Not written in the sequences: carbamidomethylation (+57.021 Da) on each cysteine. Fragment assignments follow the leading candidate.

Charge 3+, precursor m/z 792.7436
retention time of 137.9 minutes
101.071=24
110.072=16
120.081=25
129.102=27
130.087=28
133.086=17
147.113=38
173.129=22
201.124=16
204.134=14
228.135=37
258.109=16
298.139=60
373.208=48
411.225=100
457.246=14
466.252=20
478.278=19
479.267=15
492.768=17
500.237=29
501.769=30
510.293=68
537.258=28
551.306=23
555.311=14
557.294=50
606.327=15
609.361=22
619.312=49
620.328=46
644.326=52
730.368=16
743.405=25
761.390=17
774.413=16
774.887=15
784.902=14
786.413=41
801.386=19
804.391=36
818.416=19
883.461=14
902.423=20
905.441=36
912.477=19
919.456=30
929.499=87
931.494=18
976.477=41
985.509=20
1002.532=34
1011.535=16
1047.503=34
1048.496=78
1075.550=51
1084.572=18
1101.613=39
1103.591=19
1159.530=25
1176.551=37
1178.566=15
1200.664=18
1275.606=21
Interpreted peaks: y1 (147.113); y3 (373.208); y5 (557.294); y6 (644.326); y8 (919.456); y9 (1048.496); y10 (1176.551); y11 (1275.606); b2 (228.135); b4 (478.278); b7 (818.416); b8 (931.494); b8++ (466.252); b9 (1002.532); b9++ (501.769); b10 (1101.613); b10++ (551.306); b11 (1200.664); y1-H2O (129.102); y1-NH3 (130.087); y8-NH3 (902.423); y10-NH3 (1159.530); b7-NH3 (801.386); b8-H2O++ (457.246); b9-NH3 (985.509); b9-H2O++ (492.768); b10-NH3 (1084.572); b14-NH3++ (784.902); a1 (101.071); internal QE (258.109); immonium H (110.072); immonium F (120.081)
Candidates:
1) QVIHPN[Deamidated]QIAVVQEQFSPSPEK: toss-up, 60%
2) QVIHPNQ[Deamidated]IAVVQEQFSPSPEK: long shot, 35%
Organism: Homo sapiens

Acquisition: Species sampled: Homo sapiens. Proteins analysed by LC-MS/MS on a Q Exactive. Conditions of this sample: method: Q Exactive, LC-MS/MS. Enzyme: trypsin. Fragmentation = HCD.